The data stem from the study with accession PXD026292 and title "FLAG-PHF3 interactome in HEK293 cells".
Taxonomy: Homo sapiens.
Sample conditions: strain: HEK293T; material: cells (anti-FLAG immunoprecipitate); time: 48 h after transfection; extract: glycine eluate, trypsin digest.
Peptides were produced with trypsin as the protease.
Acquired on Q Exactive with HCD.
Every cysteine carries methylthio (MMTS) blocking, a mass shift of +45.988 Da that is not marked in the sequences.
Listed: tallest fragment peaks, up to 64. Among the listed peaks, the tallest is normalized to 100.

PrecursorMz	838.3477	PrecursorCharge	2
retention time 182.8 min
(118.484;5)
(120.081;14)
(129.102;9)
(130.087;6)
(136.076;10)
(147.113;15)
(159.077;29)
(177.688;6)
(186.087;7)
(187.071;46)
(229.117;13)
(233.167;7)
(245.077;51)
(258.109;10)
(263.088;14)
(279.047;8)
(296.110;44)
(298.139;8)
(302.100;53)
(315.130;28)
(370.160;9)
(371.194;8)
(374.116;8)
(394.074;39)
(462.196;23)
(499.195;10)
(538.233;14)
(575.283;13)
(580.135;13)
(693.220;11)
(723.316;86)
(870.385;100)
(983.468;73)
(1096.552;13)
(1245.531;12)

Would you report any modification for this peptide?
Nope.

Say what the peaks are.
147.11: y1 +K; 296.11: y2 +C; 538.23: y4 +EI; 723.32: y6 +GQ; 870.39: y7 +F; 983.47: y8 +L; 1096.55: y9 +L; 187.07: b2 +DA; 302.10: b3 +D; 580.14: b5 +EC; 693.22: b6 +L; 129.10: y1-18; 130.09: y1-17; 159.08: a2; 186.09: internal GQ; 245.08: internal DE; 258.11: internal QE; 263.09: internal CL; 279.05: internal EC; 315.13: internal GQE; 371.19: internal QEI; 394.07: internal DEC; 462.20: internal FGQE; 120.08: imm(F)

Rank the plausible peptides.
1. DADECLLFGQEICK (confidence 0.99)

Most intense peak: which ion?
m/z 870.385, ion y7, the last 7 residues (FGQEICK), charge 1+.

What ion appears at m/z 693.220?
That peak, m/z 693.220, is b6: the first 6 residues (DADECL), charge 1+.

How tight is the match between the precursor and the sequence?
Calculation gives m/z 838.3454, hence an error of +2.8 ppm.

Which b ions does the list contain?
b2, b3, b5 and b6.